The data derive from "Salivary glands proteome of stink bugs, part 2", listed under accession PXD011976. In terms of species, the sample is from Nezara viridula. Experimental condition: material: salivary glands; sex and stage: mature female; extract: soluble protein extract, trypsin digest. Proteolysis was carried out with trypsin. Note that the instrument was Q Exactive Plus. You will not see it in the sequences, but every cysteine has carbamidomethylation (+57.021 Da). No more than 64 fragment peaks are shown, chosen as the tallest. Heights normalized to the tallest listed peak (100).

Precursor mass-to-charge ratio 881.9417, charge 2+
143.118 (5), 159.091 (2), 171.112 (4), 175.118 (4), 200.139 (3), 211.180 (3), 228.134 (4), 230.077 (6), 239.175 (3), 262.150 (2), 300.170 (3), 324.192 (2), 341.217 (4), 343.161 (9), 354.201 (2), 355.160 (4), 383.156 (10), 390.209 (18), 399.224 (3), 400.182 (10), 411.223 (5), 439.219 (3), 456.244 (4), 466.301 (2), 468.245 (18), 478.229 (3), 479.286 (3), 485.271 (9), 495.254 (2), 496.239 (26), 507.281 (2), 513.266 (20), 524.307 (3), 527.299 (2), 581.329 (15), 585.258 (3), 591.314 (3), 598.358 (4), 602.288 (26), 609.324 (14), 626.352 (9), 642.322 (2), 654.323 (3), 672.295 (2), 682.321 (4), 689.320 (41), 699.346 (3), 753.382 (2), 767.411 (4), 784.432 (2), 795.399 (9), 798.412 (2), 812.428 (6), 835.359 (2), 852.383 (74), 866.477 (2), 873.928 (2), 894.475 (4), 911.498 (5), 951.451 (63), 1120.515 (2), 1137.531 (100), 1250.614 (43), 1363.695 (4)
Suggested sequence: GLDNLLWVYSPDQSR [likely, 65%]; alternatively GLDNILWVYSPDQSR [long shot, 35%]
I/L variants: identical fragment masses.
Identified fragments for the first candidate:
y9	1137.531
y7	852.383
y8	951.451
y10	1250.614
y6	689.320
b5-17	496.239
y5	602.288
b5	513.266
y3	390.209
b6-17	609.324
b4-17	383.156
b4	400.182
b6	626.352
a5	485.271
internal LDN	343.161
b7-17	795.399
internal DN	230.077
b7	812.428
b8	911.498
a2	143.118
internal NLL	341.217
internal NL	228.134
b2	171.112
y11	1363.695
a6	598.358
internal LDNL	456.244
y1	175.118
b8-17	894.475
y5-17	585.258
internal NL-28	200.139
internal LW	300.170
y2	262.150
internal NLLW	527.299
b5-18	495.254
y7-17	835.359
a7	784.432
imm(W)	159.091
y6-17	672.295